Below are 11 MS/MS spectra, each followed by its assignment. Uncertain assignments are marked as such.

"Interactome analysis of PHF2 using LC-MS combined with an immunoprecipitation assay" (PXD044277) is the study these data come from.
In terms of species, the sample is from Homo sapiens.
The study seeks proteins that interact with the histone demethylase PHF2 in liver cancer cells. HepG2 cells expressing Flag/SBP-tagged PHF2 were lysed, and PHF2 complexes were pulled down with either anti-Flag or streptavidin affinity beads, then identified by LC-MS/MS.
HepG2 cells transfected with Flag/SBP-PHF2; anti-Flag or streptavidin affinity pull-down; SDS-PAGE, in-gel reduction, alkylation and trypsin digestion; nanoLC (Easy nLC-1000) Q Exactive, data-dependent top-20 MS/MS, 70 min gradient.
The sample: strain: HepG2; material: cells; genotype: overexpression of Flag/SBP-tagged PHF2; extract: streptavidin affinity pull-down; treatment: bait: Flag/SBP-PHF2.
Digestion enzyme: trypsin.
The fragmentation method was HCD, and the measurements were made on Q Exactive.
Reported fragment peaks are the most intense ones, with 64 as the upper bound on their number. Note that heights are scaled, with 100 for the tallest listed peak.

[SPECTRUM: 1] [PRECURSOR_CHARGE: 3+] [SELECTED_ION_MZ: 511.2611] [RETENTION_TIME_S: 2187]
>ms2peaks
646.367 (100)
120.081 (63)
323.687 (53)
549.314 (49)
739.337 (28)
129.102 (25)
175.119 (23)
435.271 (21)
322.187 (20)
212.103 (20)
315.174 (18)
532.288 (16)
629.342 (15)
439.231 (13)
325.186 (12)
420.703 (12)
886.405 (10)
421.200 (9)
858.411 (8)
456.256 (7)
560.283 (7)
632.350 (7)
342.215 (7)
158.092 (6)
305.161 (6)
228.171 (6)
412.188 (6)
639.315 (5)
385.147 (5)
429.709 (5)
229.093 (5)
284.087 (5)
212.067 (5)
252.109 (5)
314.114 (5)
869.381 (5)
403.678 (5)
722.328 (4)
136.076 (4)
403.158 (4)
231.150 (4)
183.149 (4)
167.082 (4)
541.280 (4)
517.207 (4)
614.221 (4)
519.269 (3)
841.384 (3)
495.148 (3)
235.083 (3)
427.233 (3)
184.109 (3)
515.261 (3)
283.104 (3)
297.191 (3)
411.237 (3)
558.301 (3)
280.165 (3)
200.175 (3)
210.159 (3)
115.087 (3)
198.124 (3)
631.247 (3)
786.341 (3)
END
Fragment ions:
m/z 120.08: imm(F)
m/z 158.09: y1-17
m/z 175.12: y1
m/z 184.11: int. PN-28
m/z 200.18: a2
m/z 210.16: b2-18
m/z 212.10: int. PN
m/z 228.17: b2
m/z 229.09: int. NN
m/z 283.10: int. NAD[Dehydrated]
m/z 284.09: int. AD[Dehydrated]D
m/z 305.16: y2-17
m/z 315.17: y5-17^2
m/z 322.19: y2
m/z 323.69: y5^2
m/z 325.19: b3-17
m/z 342.22: b3
m/z 435.27: y3
m/z 439.23: b4-17
m/z 456.26: b4
m/z 532.29: y4-17
m/z 549.31: y4
m/z 629.34: y5-17
m/z 646.37: y5
m/z 739.34: b7
m/z 858.41: a8
m/z 869.38: b8-17
m/z 886.41: b8
Top hit: KVNNAD[Dehydrated]DFPNLFR - 45% or KVNNADD[Dehydrated]FPNLFR - 45%
Organism: Homo sapiens

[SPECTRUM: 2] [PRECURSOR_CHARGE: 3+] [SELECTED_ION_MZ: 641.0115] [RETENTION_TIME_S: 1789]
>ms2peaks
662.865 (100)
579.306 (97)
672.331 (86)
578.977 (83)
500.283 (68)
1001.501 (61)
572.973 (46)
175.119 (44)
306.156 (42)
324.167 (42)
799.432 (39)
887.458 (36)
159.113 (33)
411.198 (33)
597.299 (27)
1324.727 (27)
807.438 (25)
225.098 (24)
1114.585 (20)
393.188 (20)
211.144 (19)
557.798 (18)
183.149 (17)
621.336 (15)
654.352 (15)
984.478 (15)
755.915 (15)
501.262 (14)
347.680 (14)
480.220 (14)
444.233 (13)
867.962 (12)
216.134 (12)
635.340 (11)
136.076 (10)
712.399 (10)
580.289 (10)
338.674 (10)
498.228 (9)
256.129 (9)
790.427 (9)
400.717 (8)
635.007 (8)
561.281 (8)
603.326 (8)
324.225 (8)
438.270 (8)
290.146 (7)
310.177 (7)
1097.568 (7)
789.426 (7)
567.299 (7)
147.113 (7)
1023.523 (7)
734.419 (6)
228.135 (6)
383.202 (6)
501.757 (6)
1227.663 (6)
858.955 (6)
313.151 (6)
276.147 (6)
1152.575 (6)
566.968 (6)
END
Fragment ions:
m/z 159.11: a2
m/z 175.12: y1
m/z 183.15: int. PL-28
m/z 211.14: int. PL
m/z 216.13: int. SK
m/z 225.10: int. HS
m/z 228.14: int. LN
m/z 290.15: y2
m/z 306.16: b3-18
m/z 324.17: b3
m/z 338.67: b7-18^2
m/z 347.68: b7^2
m/z 383.20: a4
m/z 393.19: b4-18
m/z 400.72: y6^2
m/z 411.20: b4
m/z 438.27: int. PLLN
m/z 444.23: y7^2
m/z 480.22: b5-18
m/z 498.23: b5
m/z 500.28: y4
m/z 557.80: y9^2
m/z 578.98: y15^3
m/z 597.30: b6
m/z 635.01: precursor-18^3
m/z 635.34: precursor-17^3
m/z 654.35: y11-17^2
m/z 662.87: y11^2
m/z 672.33: y5
m/z 712.40: y12^2
m/z 755.92: y13^2
m/z 789.43: b8-18
m/z 790.43: y14-18^2
m/z 799.43: y14^2
m/z 807.44: b8
m/z 858.96: y15-18^2
m/z 867.96: y15^2
m/z 887.46: y7
m/z 984.48: y8-17
m/z 1001.50: y8
m/z 1097.57: y9-17
m/z 1114.59: y9
m/z 1227.66: y10
m/z 1324.73: y11
Top hit: SVHSSVPLLNSKD[Carbamidomethyl]PIDR - 70%

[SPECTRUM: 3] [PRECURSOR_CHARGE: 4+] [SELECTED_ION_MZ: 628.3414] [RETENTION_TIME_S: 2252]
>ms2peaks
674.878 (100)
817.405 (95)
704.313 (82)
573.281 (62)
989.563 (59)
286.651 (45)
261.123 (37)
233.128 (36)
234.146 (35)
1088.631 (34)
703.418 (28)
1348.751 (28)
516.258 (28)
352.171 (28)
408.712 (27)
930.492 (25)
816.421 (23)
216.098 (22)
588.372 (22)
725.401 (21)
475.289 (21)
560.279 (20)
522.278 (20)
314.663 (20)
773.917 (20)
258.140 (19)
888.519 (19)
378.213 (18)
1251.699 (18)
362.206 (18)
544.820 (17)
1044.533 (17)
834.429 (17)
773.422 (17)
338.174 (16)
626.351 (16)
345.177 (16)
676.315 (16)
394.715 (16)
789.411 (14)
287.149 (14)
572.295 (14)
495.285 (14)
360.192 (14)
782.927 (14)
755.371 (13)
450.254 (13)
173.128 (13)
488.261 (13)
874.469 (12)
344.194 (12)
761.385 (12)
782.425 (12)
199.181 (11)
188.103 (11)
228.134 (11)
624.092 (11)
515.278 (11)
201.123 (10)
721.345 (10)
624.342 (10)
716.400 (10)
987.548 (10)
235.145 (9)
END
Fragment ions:
m/z 173.13: int. VT-28
m/z 188.10: int. NT-28
m/z 201.12: int. VT
m/z 216.10: int. NT
m/z 228.13: int. IN
m/z 233.13: int. PY-28
m/z 234.15: y2
m/z 258.14: b5-18^2
m/z 261.12: int. PY
m/z 286.65: b6-18^2
m/z 344.19: y3-18
m/z 345.18: y3-17
m/z 352.17: b7-18^2
m/z 360.19: int. PYV
m/z 362.21: y3
m/z 378.21: b4-18
m/z 408.71: b8-18^2
m/z 450.25: y11^3
m/z 475.29: y4
m/z 495.29: y8^2
m/z 515.28: b5-18
m/z 516.26: b5-17
m/z 522.28: b10-18^2
m/z 544.82: y9^2
m/z 572.30: b6-18
m/z 573.28: b6-17
m/z 588.37: y5
m/z 624.09: precursor-17^4
m/z 624.34: precursor-17^4+i
m/z 626.35: y10^2
m/z 674.88: y11^2
m/z 704.31: b7-17
m/z 716.40: y12-18^2
m/z 721.35: b7
m/z 725.40: y12^2
m/z 761.39: int. PYVTK[Carbamidomethyl]D
m/z 773.42: y13-18^2
m/z 773.92: y13-17^2
m/z 782.43: y13^2
m/z 782.93: y13^2+i
m/z 816.42: b8-18
m/z 817.41: b8-17
m/z 834.43: b8
m/z 888.52: y7
m/z 930.49: b9-17
m/z 989.56: y8
m/z 1044.53: b10-17
m/z 1088.63: y9
m/z 1251.70: y10
m/z 1348.75: y11
Top hit: QGPLHGMLINTPYVTK[Carbamidomethyl]DLLQSK - 45% or QGPLHGMLINTPYVTKD[Carbamidomethyl]LLQSK - 25%

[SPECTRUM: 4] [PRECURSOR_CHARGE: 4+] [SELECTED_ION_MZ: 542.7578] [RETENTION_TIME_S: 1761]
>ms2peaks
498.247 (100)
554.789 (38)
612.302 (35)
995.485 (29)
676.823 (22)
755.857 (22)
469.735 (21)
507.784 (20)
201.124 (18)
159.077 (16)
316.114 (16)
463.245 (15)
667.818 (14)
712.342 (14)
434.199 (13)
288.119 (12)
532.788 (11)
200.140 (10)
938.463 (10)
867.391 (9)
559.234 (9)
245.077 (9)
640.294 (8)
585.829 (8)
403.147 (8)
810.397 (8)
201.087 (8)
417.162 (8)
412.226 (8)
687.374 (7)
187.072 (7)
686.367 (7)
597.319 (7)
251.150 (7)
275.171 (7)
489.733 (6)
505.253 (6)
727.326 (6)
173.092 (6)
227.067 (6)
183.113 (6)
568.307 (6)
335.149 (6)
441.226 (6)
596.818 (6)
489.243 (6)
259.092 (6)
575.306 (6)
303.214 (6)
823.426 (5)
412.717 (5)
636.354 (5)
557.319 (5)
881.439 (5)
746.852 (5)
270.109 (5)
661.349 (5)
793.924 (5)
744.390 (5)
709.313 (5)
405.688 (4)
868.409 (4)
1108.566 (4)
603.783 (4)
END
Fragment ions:
m/z 159.08: int. TG
m/z 173.09: int. AT
m/z 187.07: int. GE
m/z 201.09: int. AE
m/z 227.07: int. ED-18
m/z 245.08: int. ED
m/z 251.15: int. LH
m/z 259.09: int. EE
m/z 270.11: int. TGE-18
m/z 288.12: int. TGE
m/z 303.21: y2
m/z 316.11: int. GEE
m/z 403.15: int. SAED
m/z 417.16: int. TGEE
m/z 441.23: y7^2
m/z 463.25: y3
m/z 469.74: y8^2
m/z 489.24: y9-18^2
m/z 489.73: y9-17^2
m/z 498.25: y9^2
m/z 554.79: y10^2
m/z 559.23: b6
m/z 603.78: y11-17^2
m/z 612.30: y11^2
m/z 640.29: b7-18
m/z 667.82: y12-18^2
m/z 676.82: y12^2
m/z 712.34: y13^2
m/z 727.33: b8-18
m/z 746.85: y14-18^2
m/z 755.86: y14^2
m/z 810.40: y6
m/z 881.44: y7
m/z 938.46: y8
m/z 995.49: y9
m/z 1108.57: y10
Top hit: AATGEEVSAEDLGGAD[Dehydrated]LHC[Carbamidomethyl]RK - 85%
Organism: Homo sapiens

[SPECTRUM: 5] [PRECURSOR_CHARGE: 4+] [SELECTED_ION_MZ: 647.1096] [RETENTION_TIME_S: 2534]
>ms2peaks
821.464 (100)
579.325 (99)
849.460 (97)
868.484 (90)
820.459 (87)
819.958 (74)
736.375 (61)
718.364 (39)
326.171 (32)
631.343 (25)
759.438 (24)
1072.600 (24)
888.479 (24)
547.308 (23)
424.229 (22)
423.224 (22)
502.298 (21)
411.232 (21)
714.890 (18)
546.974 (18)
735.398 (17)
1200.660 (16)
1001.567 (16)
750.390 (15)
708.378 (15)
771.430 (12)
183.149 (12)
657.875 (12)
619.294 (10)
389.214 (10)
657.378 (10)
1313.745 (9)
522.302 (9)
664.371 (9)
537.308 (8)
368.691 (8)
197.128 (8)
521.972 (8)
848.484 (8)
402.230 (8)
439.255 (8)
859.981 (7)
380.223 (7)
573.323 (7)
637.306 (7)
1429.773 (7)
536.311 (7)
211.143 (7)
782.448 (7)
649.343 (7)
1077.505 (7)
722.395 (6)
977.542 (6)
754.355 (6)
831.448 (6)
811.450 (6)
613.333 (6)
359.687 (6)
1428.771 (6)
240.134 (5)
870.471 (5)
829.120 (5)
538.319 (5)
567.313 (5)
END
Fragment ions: none
Top hit: unidentified

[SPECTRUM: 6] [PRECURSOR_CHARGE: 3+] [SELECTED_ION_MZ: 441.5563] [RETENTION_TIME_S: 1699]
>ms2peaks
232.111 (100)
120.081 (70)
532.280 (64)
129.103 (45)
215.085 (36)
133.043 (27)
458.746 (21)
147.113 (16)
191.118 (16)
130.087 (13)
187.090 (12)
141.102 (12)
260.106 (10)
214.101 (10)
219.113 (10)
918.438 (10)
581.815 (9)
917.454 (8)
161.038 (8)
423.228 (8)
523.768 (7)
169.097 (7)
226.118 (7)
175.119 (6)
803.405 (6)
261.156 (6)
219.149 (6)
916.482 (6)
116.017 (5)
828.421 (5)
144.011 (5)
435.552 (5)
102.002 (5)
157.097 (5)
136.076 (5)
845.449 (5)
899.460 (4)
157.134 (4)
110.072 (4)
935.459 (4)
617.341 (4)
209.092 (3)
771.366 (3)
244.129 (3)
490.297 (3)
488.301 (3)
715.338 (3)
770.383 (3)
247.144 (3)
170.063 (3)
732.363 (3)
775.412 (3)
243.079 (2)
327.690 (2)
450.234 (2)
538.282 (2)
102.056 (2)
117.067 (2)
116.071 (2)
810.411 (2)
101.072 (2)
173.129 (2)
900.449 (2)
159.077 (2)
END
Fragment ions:
m/z 102.06: imm(E)
m/z 120.08: imm(F)
m/z 129.10: y1-18
m/z 130.09: y1-17
m/z 133.04: a1
m/z 147.11: y1
m/z 187.09: y3-17^2
m/z 191.12: int. FA-28
m/z 219.11: int. FA
m/z 219.15: int. VF-28
m/z 232.11: a2
m/z 244.13: y2-17
m/z 247.14: int. VF
m/z 260.11: b2
m/z 261.16: y2
m/z 423.23: y6^2
m/z 435.55: precursor-18^3
m/z 450.23: y7-17^2
m/z 458.75: y7^2
m/z 488.30: int. FALR
m/z 523.77: y8-17^2
m/z 532.28: y8^2
m/z 581.82: y9^2
m/z 715.34: y5-17
m/z 732.36: y5
m/z 828.42: y6-17
m/z 845.45: y6
m/z 899.46: y7-17
m/z 916.48: y7
Top hit: C[Carbamidomethyl]VFALRE[Carbamidomethyl]ENK - 35% or C[Carbamidomethyl]VFALREE[Carbamidomethyl]NK - 35%

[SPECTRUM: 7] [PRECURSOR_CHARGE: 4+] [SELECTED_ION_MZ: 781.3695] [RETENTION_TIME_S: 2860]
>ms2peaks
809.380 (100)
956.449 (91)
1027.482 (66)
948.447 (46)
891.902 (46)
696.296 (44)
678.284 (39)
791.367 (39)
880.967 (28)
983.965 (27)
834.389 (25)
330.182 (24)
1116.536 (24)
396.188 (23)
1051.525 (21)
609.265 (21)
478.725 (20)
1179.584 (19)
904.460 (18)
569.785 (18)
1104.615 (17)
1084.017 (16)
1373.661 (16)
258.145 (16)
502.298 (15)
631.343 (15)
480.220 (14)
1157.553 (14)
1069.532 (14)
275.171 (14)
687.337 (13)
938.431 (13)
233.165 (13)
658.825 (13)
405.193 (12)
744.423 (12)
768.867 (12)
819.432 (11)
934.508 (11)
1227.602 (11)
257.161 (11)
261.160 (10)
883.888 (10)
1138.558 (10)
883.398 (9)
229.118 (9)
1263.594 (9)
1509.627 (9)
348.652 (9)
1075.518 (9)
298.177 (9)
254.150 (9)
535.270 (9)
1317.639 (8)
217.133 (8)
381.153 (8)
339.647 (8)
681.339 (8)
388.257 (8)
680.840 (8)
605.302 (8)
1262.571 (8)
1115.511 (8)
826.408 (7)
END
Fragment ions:
m/z 229.12: int. VE
m/z 233.17: int. IF-28
m/z 257.16: y2-18
m/z 258.15: y2-17
m/z 261.16: int. IF
m/z 275.17: y2
m/z 339.65: b6-18^2
m/z 348.65: b6^2
m/z 381.15: b3
m/z 388.26: y3
m/z 396.19: b7-18^2
m/z 405.19: b7^2
m/z 478.73: b8^2
m/z 480.22: b4
m/z 502.30: y4
m/z 535.27: b9^2
m/z 569.79: b10-18^2
m/z 605.30: b11-18^2
m/z 609.27: b5
m/z 631.34: y5
m/z 658.83: y10^2
m/z 678.28: b6-18
m/z 687.34: y11^2
m/z 696.30: b6
m/z 744.42: y6
m/z 768.87: y12^2
m/z 791.37: b7-18
m/z 809.38: b7
m/z 834.39: y13^2
m/z 883.40: y14-17^2
m/z 891.90: y14^2
m/z 904.46: y7
m/z 938.43: b8-18
m/z 948.45: y15^2
m/z 956.45: b8
m/z 983.97: y16^2
m/z 1027.48: y17^2
m/z 1051.53: y8
m/z 1069.53: b9
m/z 1075.52: y18-17^2
m/z 1084.02: y18^2
m/z 1138.56: b10-18
m/z 1157.55: y19^2
m/z 1179.58: y9
m/z 1227.60: b11
m/z 1373.66: y11
Top hit: HN[Deamidated]QVESIFLSAIDMYGHQFC[Carbamidomethyl]IENLQK - 85%
Organism: Homo sapiens

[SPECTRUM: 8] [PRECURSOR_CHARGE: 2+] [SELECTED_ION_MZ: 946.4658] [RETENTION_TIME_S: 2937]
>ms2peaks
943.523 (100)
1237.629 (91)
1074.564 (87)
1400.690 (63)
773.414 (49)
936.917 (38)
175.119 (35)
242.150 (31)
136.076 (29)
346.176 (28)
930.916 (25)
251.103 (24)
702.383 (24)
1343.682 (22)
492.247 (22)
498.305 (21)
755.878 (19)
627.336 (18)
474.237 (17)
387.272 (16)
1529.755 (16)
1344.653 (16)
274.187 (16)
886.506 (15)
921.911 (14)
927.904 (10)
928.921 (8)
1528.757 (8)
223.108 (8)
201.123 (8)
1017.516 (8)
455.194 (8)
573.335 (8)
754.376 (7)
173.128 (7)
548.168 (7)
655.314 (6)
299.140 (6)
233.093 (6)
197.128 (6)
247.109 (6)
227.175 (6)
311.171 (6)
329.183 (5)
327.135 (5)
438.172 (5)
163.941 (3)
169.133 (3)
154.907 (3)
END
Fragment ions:
m/z 136.08: imm(Y)
m/z 173.13: int. SL-28
m/z 175.12: y1
m/z 201.12: int. SL
m/z 223.11: a2
m/z 233.09: b2-18
m/z 242.15: int. LQ
m/z 251.10: b2
m/z 274.19: y2
m/z 299.14: int. YY-28
m/z 311.17: int. SLQ-18
m/z 327.14: int. YY
m/z 329.18: int. SLQ
m/z 346.18: b3-18
m/z 387.27: y3
m/z 455.19: int. QYY
m/z 474.24: b4-18
m/z 492.25: b4
m/z 573.34: y4
m/z 655.31: b5
m/z 702.38: y5
m/z 755.88: y12-18^2
m/z 773.41: y6
m/z 886.51: y7
m/z 943.52: y8
m/z 1074.56: y9
m/z 1237.63: y10
m/z 1400.69: y11
m/z 1528.76: y12
Top hit: YSLQYYMGLAEE[Carbamidomethyl]LVR - 70% or YSLQYYMGLAE[Carbamidomethyl]ELVR - 5%

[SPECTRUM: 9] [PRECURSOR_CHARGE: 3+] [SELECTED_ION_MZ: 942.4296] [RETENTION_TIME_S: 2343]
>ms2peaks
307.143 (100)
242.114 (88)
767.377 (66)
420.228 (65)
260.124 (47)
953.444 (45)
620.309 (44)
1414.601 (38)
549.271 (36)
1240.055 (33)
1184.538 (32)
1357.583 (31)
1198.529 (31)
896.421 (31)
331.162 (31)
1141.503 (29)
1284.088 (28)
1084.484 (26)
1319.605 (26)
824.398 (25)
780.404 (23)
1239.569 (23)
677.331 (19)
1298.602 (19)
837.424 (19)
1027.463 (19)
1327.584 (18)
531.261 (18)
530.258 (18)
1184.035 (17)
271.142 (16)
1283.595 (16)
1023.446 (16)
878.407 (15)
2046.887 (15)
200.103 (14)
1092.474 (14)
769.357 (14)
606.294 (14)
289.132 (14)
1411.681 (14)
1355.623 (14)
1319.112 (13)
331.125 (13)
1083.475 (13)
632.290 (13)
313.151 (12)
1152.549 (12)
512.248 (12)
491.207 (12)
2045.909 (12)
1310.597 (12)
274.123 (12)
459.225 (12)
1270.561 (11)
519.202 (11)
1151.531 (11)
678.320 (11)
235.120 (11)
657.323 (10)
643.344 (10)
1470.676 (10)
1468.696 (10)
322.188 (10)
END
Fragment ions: none
Top hit: unidentified

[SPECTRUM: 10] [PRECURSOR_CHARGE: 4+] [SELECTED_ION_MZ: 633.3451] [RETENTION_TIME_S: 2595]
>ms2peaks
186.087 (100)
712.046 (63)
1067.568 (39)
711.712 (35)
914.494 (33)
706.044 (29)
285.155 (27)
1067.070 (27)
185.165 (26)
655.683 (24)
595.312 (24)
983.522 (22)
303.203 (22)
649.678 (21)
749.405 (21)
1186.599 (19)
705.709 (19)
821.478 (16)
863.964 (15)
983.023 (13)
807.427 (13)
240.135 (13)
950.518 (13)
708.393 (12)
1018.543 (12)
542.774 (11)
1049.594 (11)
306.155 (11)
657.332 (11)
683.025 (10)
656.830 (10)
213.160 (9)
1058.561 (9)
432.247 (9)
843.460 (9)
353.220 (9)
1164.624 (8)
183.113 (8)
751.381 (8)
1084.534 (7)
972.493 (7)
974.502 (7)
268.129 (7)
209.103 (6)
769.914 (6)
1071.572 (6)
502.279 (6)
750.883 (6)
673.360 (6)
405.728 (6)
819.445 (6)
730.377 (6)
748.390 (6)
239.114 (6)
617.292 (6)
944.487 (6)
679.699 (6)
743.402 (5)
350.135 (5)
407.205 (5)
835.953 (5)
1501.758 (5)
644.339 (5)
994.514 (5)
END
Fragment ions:
m/z 185.17: int. VL-28
m/z 186.09: b2
m/z 209.10: int. AH
m/z 213.16: int. VL
m/z 239.11: int. HT
m/z 268.13: b3-17
m/z 285.16: b3
m/z 303.20: y3
m/z 306.16: int. PAH
m/z 350.14: int. YEG
m/z 407.21: int. PAHT
m/z 432.25: y4
m/z 595.31: y5
m/z 655.68: y17^3
m/z 708.39: y6
m/z 711.71: y19^3
m/z 712.05: y19^3+i
m/z 749.41: y20^3
m/z 750.88: y13^2
m/z 751.38: y13^2+i
m/z 807.43: y14^2
m/z 821.48: y7
m/z 863.96: y15^2
m/z 914.49: y16^2
m/z 972.49: y8
m/z 974.50: y17-17^2
m/z 983.02: y17^2
m/z 983.52: y17^2+i
m/z 1018.54: y18^2
m/z 1058.56: y19-17^2
m/z 1067.07: y19^2
m/z 1067.57: y19^2+i
m/z 1071.57: y9
m/z 1164.62: y21-17^2
m/z 1186.60: y10
Top hit: GQVLPAHTLLNTVDVELIYEGVK with a sodium ion in place of a proton (+21.982 Da); the site is not settled - 90%
Organism: Homo sapiens

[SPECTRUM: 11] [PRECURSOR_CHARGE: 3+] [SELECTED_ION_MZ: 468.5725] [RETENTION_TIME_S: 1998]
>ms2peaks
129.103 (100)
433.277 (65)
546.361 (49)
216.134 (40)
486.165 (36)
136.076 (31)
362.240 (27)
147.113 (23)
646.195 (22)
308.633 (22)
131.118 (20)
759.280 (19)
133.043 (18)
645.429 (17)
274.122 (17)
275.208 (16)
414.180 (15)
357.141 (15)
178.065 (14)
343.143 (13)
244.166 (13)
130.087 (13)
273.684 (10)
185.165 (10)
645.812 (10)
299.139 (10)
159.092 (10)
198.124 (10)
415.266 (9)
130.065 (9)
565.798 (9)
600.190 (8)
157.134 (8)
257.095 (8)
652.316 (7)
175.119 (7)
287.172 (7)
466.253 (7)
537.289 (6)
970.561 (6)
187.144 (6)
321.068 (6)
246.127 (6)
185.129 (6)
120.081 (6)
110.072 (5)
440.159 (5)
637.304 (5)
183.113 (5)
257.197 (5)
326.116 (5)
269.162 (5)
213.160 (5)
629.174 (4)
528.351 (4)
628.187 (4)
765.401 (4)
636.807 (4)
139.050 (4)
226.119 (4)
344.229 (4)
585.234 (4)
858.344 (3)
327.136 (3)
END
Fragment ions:
m/z 129.10: y1-18
m/z 130.09: y1-17
m/z 133.04: imm(C(cam))
m/z 147.11: y1
m/z 246.13: a2
m/z 257.20: y2-18
m/z 269.16: int. ASK-18
m/z 273.68: y5^2
m/z 274.12: b2
m/z 275.21: y2
m/z 287.17: int. ASK
m/z 344.23: y3-18
m/z 362.24: y3
m/z 415.27: y4-18
m/z 433.28: y4
m/z 486.17: int. C[Carbamidomethyl]D[Dehydrated]LD
m/z 528.35: y5-18
m/z 546.36: y5
m/z 565.80: y10^2
m/z 636.81: y11-18^2
m/z 637.30: y11-17^2
m/z 645.43: y6
m/z 645.81: y11^2
m/z 759.28: b6
m/z 858.34: b7
m/z 970.56: y9
Top hit: IC[Carbamidomethyl]C[Carbamidomethyl]D[Dehydrated]LDVLASKK - 45% or IC[Carbamidomethyl]C[Carbamidomethyl]DLD[Dehydrated]VLASKK - 45%
Organism: Homo sapiens